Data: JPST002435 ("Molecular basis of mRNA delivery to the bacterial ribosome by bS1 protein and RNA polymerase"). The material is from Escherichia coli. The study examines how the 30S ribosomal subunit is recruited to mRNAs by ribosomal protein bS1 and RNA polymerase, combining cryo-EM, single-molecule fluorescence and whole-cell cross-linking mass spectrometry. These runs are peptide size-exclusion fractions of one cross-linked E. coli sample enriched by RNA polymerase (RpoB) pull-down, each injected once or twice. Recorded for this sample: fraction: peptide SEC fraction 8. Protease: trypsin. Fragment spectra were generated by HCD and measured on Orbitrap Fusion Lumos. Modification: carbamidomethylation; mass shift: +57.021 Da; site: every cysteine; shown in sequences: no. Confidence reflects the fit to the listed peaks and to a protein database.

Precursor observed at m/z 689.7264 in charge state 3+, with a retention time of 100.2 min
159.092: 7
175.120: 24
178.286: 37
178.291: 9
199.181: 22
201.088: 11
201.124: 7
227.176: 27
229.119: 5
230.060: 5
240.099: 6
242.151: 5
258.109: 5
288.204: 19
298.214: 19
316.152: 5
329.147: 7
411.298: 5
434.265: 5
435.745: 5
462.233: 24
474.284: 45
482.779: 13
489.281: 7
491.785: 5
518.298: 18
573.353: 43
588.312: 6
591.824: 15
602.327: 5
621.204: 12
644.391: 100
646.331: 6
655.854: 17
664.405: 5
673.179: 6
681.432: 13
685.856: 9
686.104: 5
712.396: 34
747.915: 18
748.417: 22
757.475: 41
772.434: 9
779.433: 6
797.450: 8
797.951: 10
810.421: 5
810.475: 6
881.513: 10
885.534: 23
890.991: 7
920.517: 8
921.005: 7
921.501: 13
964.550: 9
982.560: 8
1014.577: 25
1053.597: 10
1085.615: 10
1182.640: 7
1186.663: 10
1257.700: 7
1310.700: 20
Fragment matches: y5+ (644.391); y3+ (474.284); y4+ (573.353); y6+ (757.475); b2+ (227.176); y8+ (1014.577); y1+ (175.120); y7+ (885.534); a2+ (199.181); b13+ (1310.700); b3+ (298.214); y2+ (288.204); b7+ (681.432); y17++ isotope (921.501); internal EA (201.088); b11+ (1053.597); y9+ (1085.615); y10+ (1186.663); b9+ (881.513); b10-H2O+ (964.550); b10+ (982.560); b12+ (1182.640); y17++ (921.005); internal VE-CO (201.124); internal AEQ (329.147); y11+ (1257.700); Imm-W (159.092); internal EQ-H2O (240.099); b8+ (810.475); internal EQ (258.109); b7-NH3+ (664.405); b4+ (411.298); internal VE (229.119); internal QI (242.151)
Assignment: ILALGNVEATAEQIAVWLR (0.99)
Modified residues: none
Formula: C94H155N25O27
Calculated monoisotopic mass: 2066.1524 Da
Share of listed intensity explained: 63%
Bond coverage: 15 of 18
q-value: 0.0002
From protein: Uncharacterized protein YehS (yehS, P33355)
Position in protein: 24-42